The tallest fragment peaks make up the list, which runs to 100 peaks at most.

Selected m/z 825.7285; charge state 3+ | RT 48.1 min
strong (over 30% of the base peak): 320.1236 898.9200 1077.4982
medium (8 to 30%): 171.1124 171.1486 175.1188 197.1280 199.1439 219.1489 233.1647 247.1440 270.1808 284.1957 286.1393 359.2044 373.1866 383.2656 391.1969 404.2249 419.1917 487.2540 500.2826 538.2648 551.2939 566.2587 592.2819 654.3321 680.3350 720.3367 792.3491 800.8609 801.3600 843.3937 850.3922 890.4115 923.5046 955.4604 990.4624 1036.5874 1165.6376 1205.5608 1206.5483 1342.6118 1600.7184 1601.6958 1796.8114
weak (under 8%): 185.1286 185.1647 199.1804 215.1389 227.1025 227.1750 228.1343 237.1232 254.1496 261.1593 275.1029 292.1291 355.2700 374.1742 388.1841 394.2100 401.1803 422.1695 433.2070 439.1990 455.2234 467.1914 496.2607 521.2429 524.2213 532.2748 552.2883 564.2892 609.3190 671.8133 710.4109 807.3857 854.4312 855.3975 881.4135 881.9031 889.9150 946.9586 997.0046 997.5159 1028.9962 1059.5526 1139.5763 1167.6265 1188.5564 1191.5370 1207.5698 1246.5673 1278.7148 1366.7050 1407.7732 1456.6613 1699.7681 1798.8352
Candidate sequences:
  GDFVFIPVGSNHQSFYEFGATR [0.99]
Modifications: none | Matched intensity: 59% | Bond coverage: 16 of 21 | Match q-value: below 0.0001 | Observed mass: 2474.164 Da | Order not shown by the fragments: G1-F3, G9-S10, G19-T21
Peak labels:
175.1188 → y1
404.2249 → y4
551.2939 → y5
680.3350 → y6
843.3937 → y7
990.4624 → y8
1077.4982 → y9
1205.5608 → y10
1342.6118 → y11
671.8133 → y11^2
1456.6613 → y12
1600.7184 → y14
800.8609 → y14^2
1699.7681 → y15
850.3922 → y15^2
1796.8114 → y16
898.9200 → y16^2
955.4604 → y17^2
1028.9962 → y18^2
320.1236 → b3
419.1917 → b4
566.2587 → b5
792.3491 → y14-17^2
890.4115 → y16-17^2
946.9586 → y17-17^2
401.1803 → b4-18
889.9150 → b16-17^2
292.1291 → a3
391.1969 → a4
538.2648 → a5
197.1280 → int PV
219.1489 → int FV-28
233.1647 → int FI-28
247.1440 → int FV
254.1496 → int PVG
261.1593 → int FI
394.2100 → int FVF
455.2234 → int PVGSN
592.2819 → int PVGSNH
801.3600 → y14^2 M+1

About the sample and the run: organism=Salmonella enterica subsp. enterica serovar Cerro. Sample conditions: strain: Cerro 87; material: cell lysate pull-down; medium: LB; treatment: PT-modified DNA probe B12 pull-down. Protease for the digest: trypsin. Recorded on Q Exactive.